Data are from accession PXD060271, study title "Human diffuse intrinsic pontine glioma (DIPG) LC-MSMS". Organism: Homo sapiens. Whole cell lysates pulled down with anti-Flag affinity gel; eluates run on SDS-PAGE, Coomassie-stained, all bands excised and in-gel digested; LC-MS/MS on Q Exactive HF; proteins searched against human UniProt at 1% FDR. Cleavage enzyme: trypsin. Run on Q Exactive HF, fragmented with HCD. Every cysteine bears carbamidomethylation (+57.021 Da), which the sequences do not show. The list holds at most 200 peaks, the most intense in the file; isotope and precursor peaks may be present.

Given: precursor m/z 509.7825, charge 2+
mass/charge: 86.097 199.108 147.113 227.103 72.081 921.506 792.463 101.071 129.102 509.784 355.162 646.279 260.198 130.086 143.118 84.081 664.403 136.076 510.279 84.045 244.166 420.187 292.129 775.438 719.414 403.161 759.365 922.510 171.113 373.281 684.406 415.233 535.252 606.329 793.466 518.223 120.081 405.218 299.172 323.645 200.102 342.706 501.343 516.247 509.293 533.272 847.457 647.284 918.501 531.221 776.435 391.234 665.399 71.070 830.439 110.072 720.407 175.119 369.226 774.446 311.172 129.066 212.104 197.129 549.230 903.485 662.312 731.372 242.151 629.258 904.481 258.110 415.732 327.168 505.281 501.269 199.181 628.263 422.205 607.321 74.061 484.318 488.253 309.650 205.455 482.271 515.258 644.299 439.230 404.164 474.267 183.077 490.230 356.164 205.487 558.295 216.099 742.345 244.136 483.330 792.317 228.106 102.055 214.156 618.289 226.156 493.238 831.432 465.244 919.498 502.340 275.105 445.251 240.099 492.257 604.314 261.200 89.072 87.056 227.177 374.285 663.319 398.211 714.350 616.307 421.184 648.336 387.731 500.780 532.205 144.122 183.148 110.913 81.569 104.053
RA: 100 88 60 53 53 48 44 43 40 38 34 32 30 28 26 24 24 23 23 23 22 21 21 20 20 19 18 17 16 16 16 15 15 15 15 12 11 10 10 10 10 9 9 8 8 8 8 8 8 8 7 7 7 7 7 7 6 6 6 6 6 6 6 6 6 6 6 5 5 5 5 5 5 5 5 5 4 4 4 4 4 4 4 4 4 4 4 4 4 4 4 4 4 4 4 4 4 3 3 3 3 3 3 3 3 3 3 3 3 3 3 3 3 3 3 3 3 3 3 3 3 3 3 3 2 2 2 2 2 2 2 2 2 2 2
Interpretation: PEQYQILK
ID confidence: almost certain
Modified residues: none | Chemical formula: C47H75N11O14 | Mass error: +0.9 ppm | Share of listed intensity explained: 63% | Taxon: Homo sapiens | Specificity: one end was not made by the enzyme | Order taken from the database: none
Explained peaks: 84.045 (imm(E-H2O)); 84.081 (imm(K-NH3)); 86.097 (imm(L/I)); 101.071 (imm(Q)); 102.055 (imm(E)); 129.102 (y1-H2O+); 130.086 (y1-NH3+); 136.076 (imm(Y)); 147.113 (y1+); 199.108 (a2+); 199.181 (IL-CO internal); 214.156 (QI-CO internal); 227.103 (b2+); 227.177 (IL internal); 228.106 (b2+ isotope); 240.099 (EQ-H2O internal); 242.151 (QI internal); 258.110 (EQ internal); 260.198 (y2+); 261.200 (y2+ isotope); 292.129 (QY internal); 327.168 (a3+); 355.162 (b3+); 356.164 (b3+ isotope); 373.281 (y3+); 374.285 (y3+ isotope); 420.187 (QYQ internal); 483.330 (y4-H2O+); 484.318 (y4-NH3+); 490.230 (a4+); 500.780 (parent-H2O++); 501.269 (parent-NH3++); 501.343 (y4+); 509.784 (parent++); 518.223 (b4+); 533.272 (QYQI internal); 549.230 (EQYQ internal); 618.289 (a5+); 629.258 (b5-NH3+); 646.279 (b5+); 647.284 (b5+ isotope); 664.403 (y5+); 731.372 (a6+); 742.345 (b6-NH3+); 759.365 (b6+); 775.438 (y6-NH3+); 776.435 (y6-NH3+ isotope); 792.463 (y6+); 793.466 (y6+ isotope); 903.485 (y7-H2O+); 904.481 (y7-H2O+ isotope); 921.506 (y7+); 922.510 (y7+ isotope)